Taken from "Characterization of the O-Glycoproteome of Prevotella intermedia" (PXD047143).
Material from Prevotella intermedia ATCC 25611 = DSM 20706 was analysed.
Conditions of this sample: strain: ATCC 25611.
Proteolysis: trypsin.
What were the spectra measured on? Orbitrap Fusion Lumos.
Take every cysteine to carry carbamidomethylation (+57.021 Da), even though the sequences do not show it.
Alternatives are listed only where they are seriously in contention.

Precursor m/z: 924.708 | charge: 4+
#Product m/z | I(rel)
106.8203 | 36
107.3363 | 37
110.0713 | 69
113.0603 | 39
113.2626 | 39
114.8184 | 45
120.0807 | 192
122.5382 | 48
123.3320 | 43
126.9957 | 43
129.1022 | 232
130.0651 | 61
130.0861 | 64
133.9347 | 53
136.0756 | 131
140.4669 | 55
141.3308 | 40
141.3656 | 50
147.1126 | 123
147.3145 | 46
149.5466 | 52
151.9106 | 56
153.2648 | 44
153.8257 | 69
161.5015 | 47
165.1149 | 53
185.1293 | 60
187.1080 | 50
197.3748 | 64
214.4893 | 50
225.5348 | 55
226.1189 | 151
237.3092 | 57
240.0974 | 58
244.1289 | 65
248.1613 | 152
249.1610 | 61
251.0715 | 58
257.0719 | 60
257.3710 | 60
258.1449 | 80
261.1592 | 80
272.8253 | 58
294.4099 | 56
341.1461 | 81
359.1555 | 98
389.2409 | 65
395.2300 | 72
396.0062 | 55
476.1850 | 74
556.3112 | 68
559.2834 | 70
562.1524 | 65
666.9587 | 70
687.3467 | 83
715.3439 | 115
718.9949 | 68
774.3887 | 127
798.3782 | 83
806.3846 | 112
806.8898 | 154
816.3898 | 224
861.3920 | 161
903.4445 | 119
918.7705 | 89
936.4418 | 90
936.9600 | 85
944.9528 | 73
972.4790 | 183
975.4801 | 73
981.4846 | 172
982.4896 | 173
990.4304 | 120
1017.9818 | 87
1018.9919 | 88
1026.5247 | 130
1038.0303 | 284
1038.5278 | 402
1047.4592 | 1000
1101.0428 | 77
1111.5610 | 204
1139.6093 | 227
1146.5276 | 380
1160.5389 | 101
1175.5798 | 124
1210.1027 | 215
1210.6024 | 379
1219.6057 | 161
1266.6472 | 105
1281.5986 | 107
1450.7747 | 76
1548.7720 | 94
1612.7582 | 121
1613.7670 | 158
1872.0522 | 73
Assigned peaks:
imm(H)	110.0713
imm(F)	120.0807
y1-H2O	129.1022
y1-NH3	130.0861
imm(Y)	136.0756
y1	147.1126
b2	185.1293
y2-H2O	258.1449
IF internal	261.1592
y3	389.2409
a6	687.3467
b6	715.3439
b7-H2O	798.3782
b7	816.3898
y7	861.3920
y16++	903.4445
b17-H2O++	936.9600
b18-H2O++	972.4790
b18++	981.4846
y8	990.4304
b9	1026.5247
b19++	1038.0303
b19++ isotope	1038.5278
y9	1047.4592
b20++	1111.5610
b10	1139.6093
y10	1146.5276
b21++	1175.5798
b22-H2O++	1210.1027
b22-NH3++	1210.6024
b23-H2O++	1266.6472
b13	1450.7747
Leading candidate: LATEYHTPILPVDSEHSAIFQSLVGEDNNEIEK, very strong, 99%
Modified residues: none | Formula: C163H251N41O57 | Share of listed intensity explained: 56% | Bond coverage: 17 of 32 | Species: Prevotella intermedia | Measured neutral mass: 3694.803 Da